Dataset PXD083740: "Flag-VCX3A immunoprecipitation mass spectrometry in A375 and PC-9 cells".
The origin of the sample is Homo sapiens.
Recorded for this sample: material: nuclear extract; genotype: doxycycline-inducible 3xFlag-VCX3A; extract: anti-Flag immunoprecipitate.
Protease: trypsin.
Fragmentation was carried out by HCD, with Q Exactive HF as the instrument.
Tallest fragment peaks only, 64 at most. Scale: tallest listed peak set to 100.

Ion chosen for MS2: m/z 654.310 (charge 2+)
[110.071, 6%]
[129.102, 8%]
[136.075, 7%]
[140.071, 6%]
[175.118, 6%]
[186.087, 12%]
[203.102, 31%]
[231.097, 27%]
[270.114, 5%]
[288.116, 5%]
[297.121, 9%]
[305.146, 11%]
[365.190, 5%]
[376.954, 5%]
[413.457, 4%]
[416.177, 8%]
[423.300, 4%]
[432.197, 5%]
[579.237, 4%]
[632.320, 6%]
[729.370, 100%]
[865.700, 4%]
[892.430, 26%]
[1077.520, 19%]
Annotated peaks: 136.08 is imm. Y, 175.12 is y1, 186.09 is internal-GQ, 203.10 is a2, 231.10 is b2, 270.11 is b3-H2O, 288.12 is b3, 365.19 is y6^2+, 416.18 is b4, 432.20 is y3, 579.24 is b5, 632.32 is y5, 729.37 is y6, 892.43 is y7, 1077.52 is y9
Call: TEGQYPSIC(+57.02)PR
Chance of being right: 99%
Chemical formula: C55H86N16O19S; Calculated mass: 1306.5976 Da; Share of listed intensity explained: 82%; Protein match: Protein mono-ADP-ribosyltransferase PARP4 (PARP4, Q9UKK3); Protein positions: 1679-1689